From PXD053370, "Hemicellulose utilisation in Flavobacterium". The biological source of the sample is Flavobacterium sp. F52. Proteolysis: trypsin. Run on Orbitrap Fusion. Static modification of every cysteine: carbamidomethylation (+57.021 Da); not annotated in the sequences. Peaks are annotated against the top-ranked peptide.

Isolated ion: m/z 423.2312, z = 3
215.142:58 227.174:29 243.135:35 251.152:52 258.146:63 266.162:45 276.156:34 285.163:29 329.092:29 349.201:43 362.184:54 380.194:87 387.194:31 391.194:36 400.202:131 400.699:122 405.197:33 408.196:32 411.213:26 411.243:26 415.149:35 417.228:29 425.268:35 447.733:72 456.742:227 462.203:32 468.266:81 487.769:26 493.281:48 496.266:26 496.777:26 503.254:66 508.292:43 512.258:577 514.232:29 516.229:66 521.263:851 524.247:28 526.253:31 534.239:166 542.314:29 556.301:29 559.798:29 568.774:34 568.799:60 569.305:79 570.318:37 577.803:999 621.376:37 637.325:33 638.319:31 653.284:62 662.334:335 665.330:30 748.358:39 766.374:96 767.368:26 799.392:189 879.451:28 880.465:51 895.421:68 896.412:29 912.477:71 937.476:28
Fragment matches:
- 276.156: y2
- 405.197: y3
- 534.239: y4
- 662.334: y5
- 799.392: y6
- 400.202: y6^2
- 912.477: y7
- 456.742: y7^2
- 521.263: y8^2
- 577.803: y9^2
- 227.174: b2
- 496.777: b8^2
- 258.146: y2-H2O
- 516.229: y4-H2O
- 391.194: y6-H2O^2
- 447.733: y7-H2O^2
- 512.258: y8-H2O^2
- 568.799: y9-H2O^2
- 487.769: b8-H2O^2
- 417.228: precursor-H2O^3
- 243.135: int. IE
- 251.152: int. LH
- 266.162: int. HK
- 362.184: int. ELH-H2O
- 380.194: int. ELH
- 524.247: int. HKEE
- 569.305: y9-H2O^2 13C
Sequence: LIELHKEEEK, probability 90%
PTMs: none | Monoisotopic mass: 1266.6820 Da | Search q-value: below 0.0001 | Observed mass: 1266.672 Da | Residues the ladder does not order: E9-K10